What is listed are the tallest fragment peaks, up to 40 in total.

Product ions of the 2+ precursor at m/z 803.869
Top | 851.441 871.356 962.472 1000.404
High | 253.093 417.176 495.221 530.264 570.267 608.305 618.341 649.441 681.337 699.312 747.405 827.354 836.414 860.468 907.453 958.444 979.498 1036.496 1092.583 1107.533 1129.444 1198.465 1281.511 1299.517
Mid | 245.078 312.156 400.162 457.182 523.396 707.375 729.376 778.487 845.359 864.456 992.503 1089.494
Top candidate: AFS(ph)EIQGLTDQADK(+4)
Assignment confidence: 0.90
Theoretical neutral mass: 1605.7225 Da | Source protein: MAX gene-associated protein (MGA, Q8IWI9) | Stretches of unproven order: A1-E4, G7-L8, T9-K14
Fragment ions: 417.176 is b4-H3PO4+, 530.264 is b5-H3PO4+, 681.337 is y6+, 851.441 is y8+, 962.472 is y9-NH3+, 979.498 is y9+, 1092.583 is y10+

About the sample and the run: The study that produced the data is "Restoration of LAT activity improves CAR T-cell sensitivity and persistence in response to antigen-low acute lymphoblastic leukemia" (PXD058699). The specimen is from Homo sapiens. The protease here was trypsin. Acquired on Q Exactive HF-X. Peaks come from MaxQuant's processed lists, in which most multiply charged fragments are given as 1+.